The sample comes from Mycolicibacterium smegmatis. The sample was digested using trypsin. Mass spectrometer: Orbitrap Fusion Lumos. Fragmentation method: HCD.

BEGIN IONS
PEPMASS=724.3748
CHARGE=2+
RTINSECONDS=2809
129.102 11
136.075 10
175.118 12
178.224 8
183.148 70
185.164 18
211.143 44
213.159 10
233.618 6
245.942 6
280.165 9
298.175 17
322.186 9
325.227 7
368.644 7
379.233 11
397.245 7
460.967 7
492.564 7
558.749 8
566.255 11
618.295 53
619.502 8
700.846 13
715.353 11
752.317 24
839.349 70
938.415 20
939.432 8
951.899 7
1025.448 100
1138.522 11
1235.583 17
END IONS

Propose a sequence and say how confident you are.
VLPISVSADDEFR - 0.99

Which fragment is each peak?
1025.448: y9
839.349: y7
183.148: LP-28 internal
618.295: y11(2+)
211.143: LP internal
752.317: y6
938.415: y8
185.164: a2
1235.583: y11
298.175: PIS internal
175.118: y1
1138.522: y10
566.255: y4
213.159: b2
280.165: PIS-18 internal
322.186: y2
397.245: PISV internal

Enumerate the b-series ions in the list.
b2.

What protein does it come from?
non-specific serine/threonine protein kinase (MSMEI_5361, I7G7W9), residues 74 to 86 (not unique: other genes encoding it, 1).

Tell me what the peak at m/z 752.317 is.
It is y6 at m/z 752.317: the last 6 residues (ADDEFR), charge 1+.